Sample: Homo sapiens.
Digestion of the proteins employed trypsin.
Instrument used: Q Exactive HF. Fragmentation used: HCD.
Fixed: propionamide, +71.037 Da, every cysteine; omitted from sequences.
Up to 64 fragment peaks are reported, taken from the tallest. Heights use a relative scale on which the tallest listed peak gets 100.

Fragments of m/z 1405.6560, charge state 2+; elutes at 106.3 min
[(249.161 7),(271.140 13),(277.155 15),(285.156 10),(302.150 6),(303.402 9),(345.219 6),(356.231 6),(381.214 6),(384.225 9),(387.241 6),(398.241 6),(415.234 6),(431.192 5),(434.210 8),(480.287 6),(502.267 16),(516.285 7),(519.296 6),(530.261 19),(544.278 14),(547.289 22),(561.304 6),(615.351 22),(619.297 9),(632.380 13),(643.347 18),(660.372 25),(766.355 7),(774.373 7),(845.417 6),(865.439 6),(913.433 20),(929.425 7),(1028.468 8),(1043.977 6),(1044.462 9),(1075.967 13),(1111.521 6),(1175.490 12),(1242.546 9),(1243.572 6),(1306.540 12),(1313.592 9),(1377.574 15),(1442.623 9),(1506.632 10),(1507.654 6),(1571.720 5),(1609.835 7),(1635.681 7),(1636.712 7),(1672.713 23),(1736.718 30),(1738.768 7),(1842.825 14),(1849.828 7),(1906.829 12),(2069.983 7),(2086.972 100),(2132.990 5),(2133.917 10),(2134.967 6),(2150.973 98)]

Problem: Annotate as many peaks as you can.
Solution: y3 +QMR at 434.210; y5 +NA at 619.297; y6 +F at 766.355; y7 +F at 913.433; y8 +D at 1028.468; y9 +M[Oxidation] at 1175.490; y10 +M at 1306.540; y11 +A at 1377.574; y12 +E at 1506.632; y13 +E at 1635.681; y14 +T at 1736.718; y15 +I at 1849.828; y16 +G at 1906.829; y18 +PF at 2150.973; y18++ at 1075.967; b2 +LY at 277.155; b5 +VGN at 547.289; b6 +I at 660.372; y10-CH4SO at 1242.546; y12-CH4SO at 1442.623; y14-CH4SO at 1672.713; y16-CH4SO at 1842.825; y18-NH3 at 2133.917; y18-CH4SO++ at 1043.977; b4-H2O at 415.234; b5-NH3 at 530.261; b6-NH3 at 643.347; a2 at 249.161; a5 at 519.296; a6 at 632.380; internal VGN at 271.140; internal GNI at 285.156; internal PFG at 302.150; internal VGNI at 384.225; internal PFGIT at 516.285

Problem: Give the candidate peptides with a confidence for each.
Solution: LYVGNIPFGITEEAMM[Oxidation]DFFNAQMR, probability 0.90 / LYVGNIPFGITEEAM[Oxidation]MDFFNAQMR, probability 0.05